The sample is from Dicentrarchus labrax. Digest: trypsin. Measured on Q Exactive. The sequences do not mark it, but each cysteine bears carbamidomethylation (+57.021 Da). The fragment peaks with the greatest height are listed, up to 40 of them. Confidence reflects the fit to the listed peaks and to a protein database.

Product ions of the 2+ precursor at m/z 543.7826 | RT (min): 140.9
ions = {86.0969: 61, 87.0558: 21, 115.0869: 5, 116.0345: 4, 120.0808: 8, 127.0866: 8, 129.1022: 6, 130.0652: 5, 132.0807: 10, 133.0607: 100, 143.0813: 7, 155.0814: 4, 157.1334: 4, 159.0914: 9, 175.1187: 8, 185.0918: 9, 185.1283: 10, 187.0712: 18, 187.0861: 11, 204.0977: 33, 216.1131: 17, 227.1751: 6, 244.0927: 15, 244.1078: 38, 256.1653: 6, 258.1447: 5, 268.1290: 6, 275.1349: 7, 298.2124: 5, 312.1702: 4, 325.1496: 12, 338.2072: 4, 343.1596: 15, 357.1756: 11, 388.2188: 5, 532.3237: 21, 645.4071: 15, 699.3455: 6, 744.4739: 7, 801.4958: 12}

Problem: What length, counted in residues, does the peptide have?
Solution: Peptide length = 10 residues.

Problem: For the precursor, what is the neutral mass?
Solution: The calculation (m/z − 1.00728) × 2 returns 1085.551 Da.

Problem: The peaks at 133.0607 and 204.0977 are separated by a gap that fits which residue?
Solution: The match is alanine (A): gap 71.0370, residue mass 71.0371.

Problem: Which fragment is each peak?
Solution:
86.0969,immonium L/I
87.0558,immonium N
115.0869,int(AA-CO)
116.0345,y1-NH3
133.0607,y1
143.0813,int(AA)
157.1334,int(LA-CO)
159.0914,immonium W
185.1283,int(LA)
187.0712,y2-NH3
204.0977,y2
216.1131,a2
227.1751,int(IL)
244.0927,int(DQ)
244.1078,b2
256.1653,int(LAA)
275.1349,y3
298.2124,int(ILA)
343.1596,int(VDQ)
357.1756,int(DQI)
388.2188,y4
699.3455,b6

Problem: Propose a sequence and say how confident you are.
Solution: GWVDQILAAN
Chance of being right: 0.99
Not ruled out: none

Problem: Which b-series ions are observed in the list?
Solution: b2 and b6.

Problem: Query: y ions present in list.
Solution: y1, y2, y3 and y4.

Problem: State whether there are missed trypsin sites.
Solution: None.

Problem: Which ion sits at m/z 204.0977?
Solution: It is y2 at m/z 204.0977: the last 2 residues (AN), charge 1+.